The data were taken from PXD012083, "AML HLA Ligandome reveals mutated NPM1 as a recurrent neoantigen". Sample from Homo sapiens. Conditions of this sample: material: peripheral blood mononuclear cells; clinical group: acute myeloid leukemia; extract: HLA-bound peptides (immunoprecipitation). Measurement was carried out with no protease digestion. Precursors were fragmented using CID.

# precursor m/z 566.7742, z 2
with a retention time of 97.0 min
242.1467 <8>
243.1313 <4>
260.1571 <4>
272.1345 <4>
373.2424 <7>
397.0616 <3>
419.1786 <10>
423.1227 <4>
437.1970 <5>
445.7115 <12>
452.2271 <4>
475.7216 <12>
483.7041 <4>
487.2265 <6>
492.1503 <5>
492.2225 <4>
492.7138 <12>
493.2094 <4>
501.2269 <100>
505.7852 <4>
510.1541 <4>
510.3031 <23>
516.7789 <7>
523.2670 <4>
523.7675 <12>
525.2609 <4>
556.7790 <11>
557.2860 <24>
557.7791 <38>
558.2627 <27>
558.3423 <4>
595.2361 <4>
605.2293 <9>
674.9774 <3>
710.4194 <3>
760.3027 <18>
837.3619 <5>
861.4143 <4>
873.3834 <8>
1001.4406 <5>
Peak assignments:
* 260.1571 = y2 +QL
* 373.2424 = y3 +L
* 861.4143 = y7
* 272.1345 = b2 +DR
* 760.3027 = b6
* 873.3834 = b7 +L
* 437.1970 = b7++
* 1001.4406 = b8 +Q
* 501.2269 = b8++
* 242.1467 = y2-H2O
* 243.1313 = y2-NH3
* 492.2225 = b8-H2O++
* 492.7138 = b8-NH3++
* 558.2627 = parent-NH3++
Candidate sequences:
1. DREMNNLQL	0.98
Calculated mass: 1131.5343 Da
Precursor mass error: -0.4 ppm
Backbone bonds with an ion: 4 of 8
Protein: Sodium channel protein type 5 subunit alpha (SCN5A, Q14524)
Organism: Homo sapiens
Precursor neutral mass: 1131.534 Da